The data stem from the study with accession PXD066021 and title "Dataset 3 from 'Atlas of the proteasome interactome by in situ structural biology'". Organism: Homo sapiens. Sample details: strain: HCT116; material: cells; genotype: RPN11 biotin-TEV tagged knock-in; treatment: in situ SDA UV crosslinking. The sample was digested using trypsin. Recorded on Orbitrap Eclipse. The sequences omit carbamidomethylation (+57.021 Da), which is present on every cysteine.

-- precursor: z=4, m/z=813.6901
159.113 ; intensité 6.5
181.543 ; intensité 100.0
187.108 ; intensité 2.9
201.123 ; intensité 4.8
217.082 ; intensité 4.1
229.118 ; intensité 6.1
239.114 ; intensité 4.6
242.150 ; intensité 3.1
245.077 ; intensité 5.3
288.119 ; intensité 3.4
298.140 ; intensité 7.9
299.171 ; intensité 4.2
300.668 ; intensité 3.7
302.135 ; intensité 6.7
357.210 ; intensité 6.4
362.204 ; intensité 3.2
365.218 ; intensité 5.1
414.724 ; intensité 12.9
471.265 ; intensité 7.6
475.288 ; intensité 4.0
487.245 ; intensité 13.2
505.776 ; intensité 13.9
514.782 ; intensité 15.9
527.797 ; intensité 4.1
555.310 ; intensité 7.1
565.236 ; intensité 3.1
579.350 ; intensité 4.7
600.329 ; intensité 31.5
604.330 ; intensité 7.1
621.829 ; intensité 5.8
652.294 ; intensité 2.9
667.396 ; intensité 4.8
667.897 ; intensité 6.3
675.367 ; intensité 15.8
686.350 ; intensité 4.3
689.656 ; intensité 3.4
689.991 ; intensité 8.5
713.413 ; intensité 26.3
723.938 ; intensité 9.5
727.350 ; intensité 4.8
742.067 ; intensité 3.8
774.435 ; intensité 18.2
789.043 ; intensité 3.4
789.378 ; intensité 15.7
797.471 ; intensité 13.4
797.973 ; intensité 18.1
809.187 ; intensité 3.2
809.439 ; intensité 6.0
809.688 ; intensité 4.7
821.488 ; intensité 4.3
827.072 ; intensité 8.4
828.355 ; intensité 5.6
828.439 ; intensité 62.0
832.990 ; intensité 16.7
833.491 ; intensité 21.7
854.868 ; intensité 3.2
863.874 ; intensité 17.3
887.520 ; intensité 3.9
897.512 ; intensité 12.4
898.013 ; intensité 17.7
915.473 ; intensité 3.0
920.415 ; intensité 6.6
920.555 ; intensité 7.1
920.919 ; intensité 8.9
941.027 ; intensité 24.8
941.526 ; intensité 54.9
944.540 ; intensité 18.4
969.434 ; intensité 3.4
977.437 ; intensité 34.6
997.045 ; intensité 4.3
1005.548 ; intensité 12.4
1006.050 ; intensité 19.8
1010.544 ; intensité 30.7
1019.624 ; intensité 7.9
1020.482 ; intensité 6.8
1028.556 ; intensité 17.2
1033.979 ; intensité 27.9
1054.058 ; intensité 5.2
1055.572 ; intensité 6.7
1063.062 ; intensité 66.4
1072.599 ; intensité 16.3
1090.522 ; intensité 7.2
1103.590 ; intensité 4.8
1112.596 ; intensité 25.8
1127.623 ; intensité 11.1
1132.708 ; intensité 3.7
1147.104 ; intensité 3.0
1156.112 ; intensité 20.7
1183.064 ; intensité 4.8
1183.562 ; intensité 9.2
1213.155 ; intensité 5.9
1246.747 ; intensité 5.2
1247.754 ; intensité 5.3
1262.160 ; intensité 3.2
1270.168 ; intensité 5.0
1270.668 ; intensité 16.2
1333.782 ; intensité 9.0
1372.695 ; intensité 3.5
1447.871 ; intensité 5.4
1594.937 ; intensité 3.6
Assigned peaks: y3 (365.22); y5 (579.35); y7 (821.49); y8 (920.56); y9 (1019.62); y10 (1132.71); y11 (1246.75); y12 (1333.78); y12^2+ (667.40); y13^2+ (723.94); y14^2+ (797.47); y15^2+ (832.99); y16^2+ (897.51); y17^2+ (941.03); y18^2+ (1005.55); y19^2+ (1063.06); y20^2+ (1112.60); y20^3+ (742.07); y21^2+ (1156.11); y23^2+ (1270.17); b4 (487.25); b5 (600.33); b5^2+ (300.67); b6 (713.41); b6^2+ (357.21); b7 (828.44); b7^2+ (414.72); b8 (941.53); b8^2+ (471.27); b9 (1028.56); b9^2+ (514.78); b10 (1127.62); b11^2+ (621.83); b12^2+ (686.35); y2-NH3 (201.12); y19-H2O^2+ (1054.06); y20-H2O^2+ (1103.59); y21-H2O^2+ (1147.10); b9-H2O (1010.54); b9-H2O^2+ (505.78); b10-H2O^2+ (555.31); prec-H2O^4+ (809.19); prec-NH3^4+ (809.44); int. SV-CO (159.11); int. SV (187.11); int. ES (217.08); int. LD (229.12); int. QL (242.15); int. DE (245.08); int. SEA (288.12); int. SVD (302.14); int. TIF (362.20); y12^2+ M+1 (667.90); y14^2+ M+1 (797.97); prec-NH3^4+ M+1 (809.69); y15^2+ M+1 (833.49); y16^2+ M+1 (898.01); y18^2+ M+1 (1006.05); y11 M+1 (1247.75)
First choice: RMAQLLDLSVDESEAFLSNLVVNKTIFAK (0.99)
Modified residues: none
Elemental formula: C145H239N37O45S
Cleavages seen: 21 of 28
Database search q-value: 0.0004
Organism: Homo sapiens
Observed mass: 3250.731 Da